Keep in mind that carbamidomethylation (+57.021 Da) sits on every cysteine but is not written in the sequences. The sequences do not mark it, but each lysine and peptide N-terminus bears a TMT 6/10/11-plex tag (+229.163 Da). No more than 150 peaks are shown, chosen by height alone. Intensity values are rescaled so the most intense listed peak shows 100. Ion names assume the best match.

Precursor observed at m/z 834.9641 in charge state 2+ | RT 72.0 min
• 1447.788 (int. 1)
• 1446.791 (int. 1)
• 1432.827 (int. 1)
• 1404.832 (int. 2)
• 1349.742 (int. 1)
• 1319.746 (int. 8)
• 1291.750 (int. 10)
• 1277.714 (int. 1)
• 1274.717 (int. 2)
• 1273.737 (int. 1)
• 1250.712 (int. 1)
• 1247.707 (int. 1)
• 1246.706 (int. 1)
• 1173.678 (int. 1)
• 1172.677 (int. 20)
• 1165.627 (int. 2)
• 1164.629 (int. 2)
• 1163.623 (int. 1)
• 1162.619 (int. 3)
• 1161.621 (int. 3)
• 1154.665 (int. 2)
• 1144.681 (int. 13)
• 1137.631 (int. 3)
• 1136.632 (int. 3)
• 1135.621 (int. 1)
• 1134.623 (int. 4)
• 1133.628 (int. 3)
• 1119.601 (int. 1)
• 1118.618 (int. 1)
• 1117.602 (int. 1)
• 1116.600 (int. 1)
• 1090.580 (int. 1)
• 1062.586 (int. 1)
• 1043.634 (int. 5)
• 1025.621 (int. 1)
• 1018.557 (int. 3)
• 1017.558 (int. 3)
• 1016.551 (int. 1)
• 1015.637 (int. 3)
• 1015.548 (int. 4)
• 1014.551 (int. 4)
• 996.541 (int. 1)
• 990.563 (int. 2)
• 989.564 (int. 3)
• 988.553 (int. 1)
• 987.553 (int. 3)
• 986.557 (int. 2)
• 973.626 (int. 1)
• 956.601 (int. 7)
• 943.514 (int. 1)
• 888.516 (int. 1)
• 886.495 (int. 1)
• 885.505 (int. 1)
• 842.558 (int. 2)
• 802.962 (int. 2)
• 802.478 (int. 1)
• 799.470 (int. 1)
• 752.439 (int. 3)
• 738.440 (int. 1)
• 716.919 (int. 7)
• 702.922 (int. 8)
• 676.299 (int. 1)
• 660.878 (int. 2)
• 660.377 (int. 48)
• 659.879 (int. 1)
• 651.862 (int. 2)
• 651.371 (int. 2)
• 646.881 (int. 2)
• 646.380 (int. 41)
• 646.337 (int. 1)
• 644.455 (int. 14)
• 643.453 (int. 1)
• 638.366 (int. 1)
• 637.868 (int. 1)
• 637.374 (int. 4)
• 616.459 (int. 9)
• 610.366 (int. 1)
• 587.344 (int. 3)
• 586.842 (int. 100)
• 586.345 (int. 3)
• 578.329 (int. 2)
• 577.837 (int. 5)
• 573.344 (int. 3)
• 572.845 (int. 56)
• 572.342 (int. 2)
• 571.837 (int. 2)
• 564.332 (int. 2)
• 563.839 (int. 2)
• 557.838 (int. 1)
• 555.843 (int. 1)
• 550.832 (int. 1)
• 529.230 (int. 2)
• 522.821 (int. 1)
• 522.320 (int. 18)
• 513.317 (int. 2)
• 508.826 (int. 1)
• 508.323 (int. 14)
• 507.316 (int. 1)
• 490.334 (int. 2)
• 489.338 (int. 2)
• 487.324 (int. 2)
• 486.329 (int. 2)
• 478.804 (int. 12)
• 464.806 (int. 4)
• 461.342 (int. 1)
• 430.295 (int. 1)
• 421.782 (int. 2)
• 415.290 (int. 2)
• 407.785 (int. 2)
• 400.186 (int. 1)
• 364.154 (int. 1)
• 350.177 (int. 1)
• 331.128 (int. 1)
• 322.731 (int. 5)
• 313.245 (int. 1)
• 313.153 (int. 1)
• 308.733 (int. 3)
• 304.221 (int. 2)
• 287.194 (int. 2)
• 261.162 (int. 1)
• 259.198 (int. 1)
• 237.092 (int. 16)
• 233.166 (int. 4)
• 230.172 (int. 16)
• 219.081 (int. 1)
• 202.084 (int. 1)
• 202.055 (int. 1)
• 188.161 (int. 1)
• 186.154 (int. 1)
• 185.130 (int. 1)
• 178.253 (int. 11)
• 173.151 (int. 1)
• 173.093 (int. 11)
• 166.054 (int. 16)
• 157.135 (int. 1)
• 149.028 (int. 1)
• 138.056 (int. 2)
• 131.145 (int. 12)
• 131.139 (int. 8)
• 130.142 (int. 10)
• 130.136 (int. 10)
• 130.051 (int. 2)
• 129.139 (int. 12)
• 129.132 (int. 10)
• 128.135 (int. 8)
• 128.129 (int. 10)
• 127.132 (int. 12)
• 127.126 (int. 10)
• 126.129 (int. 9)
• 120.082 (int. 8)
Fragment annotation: 166.05 y1, 237.09 y2, 350.18 y3, 287.19 b1, 644.46 b2, 842.56 b4, 956.60 b5, 478.80 b5(2+), 1043.63 b6, 522.32 b6(2+), 1172.68 b7, 586.84 b7(2+), 1319.75 b8, 660.38 b8(2+), 1432.83 b9, 716.92 b9(2+), 752.44 b10(2+), 173.09 y2-CH4SO, 219.08 y2-H2O, 1025.62 b6-H2O, 513.32 b6-H2O(2+), 1154.67 b7-H2O, 577.84 b7-H2O(2+), 578.33 b7-NH3(2+), 651.37 b8-H2O(2+), 651.86 b8-NH3(2+), 259.20 a1, 616.46 a2, 1015.64 a6, 1144.68 a7, 1291.75 a8, 1404.83 a9, 802.96 prec-CH4SO(2+), 157.14 int IA-CO, 185.13 int IA, 202.08 int NS, 233.17 int FI-CO, 261.16 int FI, 313.15 int PTN, 331.13 int NSE, 364.15 int SEF, 400.19 int PTNS, 529.23 int PTNSE, 676.30 int PTNSEF, 120.08 Imm-F, 230.17 intact tag, 126.13 tag reporter, 127.13 tag reporter, 127.13 tag reporter, 128.13 tag reporter, 128.14 tag reporter, 129.13 tag reporter, 129.14 tag reporter, 130.14 tag reporter, 130.14 tag reporter, 131.14 tag reporter, 131.15 tag reporter, 522.82 b6(2+) 13C, 587.34 b7(2+) 13C, 660.88 b8(2+) 13C, 1173.68 b7 13C
Proposed sequence: GKPTNSEFIAM[+15.9949]
Chance of being right: 0.99
Modifications: oxidation on M11 | Share of listed intensity explained: 65% | Bond coverage: 9 of 10 | Protein: Stage 0 sporulation protein A homolog (Dhaf_3481, B8FQ38) | Neutral mass: 1667.914 Da | Termini: one end was not made by the enzyme | Stretches of unproven order: P3-T4

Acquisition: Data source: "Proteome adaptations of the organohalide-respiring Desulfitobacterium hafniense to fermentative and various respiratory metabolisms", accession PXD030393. This sample is of Desulfitobacterium hafniense DCB-2 origin. Sample details: strain: DCB-2; material: cells; extract: OFF-Gel peptide fraction; fraction: 06. Proteolysis: trypsin. Instrument: Orbitrap Fusion Lumos, HCD.